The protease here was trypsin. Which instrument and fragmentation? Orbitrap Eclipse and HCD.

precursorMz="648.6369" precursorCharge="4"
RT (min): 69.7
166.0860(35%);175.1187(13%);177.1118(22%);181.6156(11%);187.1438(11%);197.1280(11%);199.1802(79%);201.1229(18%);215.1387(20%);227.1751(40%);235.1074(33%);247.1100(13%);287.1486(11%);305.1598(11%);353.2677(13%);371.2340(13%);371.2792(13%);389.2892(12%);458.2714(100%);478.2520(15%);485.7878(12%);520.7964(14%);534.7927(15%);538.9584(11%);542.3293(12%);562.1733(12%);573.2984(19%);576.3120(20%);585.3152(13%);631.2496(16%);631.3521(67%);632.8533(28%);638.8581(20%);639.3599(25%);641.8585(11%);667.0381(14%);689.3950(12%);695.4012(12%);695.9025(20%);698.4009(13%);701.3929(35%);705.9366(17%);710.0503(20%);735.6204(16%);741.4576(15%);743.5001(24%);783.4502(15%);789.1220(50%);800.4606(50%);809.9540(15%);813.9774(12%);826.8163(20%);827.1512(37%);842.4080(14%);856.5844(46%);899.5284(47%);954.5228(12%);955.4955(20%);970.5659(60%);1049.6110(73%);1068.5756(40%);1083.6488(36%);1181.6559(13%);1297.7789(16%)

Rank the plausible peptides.
ILENLRGGTNIITLLAVVKDPVSR (confident, 99%)

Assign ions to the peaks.
175.1187 y1; 187.1438 internal-IT-CO; 197.1280 internal-PV; 199.1802 a2; 215.1387 internal-IT; 227.1751 b2; 458.2714 y4; 485.7878 y9^2; 534.7927 b10^2; 542.3293 y10^2; 573.2984 y5; 639.3599 b12-NH3^2; 689.3950 b13-H2O^2; 698.4009 b13^2; 701.3929 y6; 705.9366 y13^2; 789.1220 y22^3; 800.4606 y7; 826.8163 y23^3; 827.1512 y23^3 M+1; 899.5284 y8; 970.5659 y9; 1068.5756 b10; 1083.6488 y10; 1181.6559 b11; 1297.7789 y12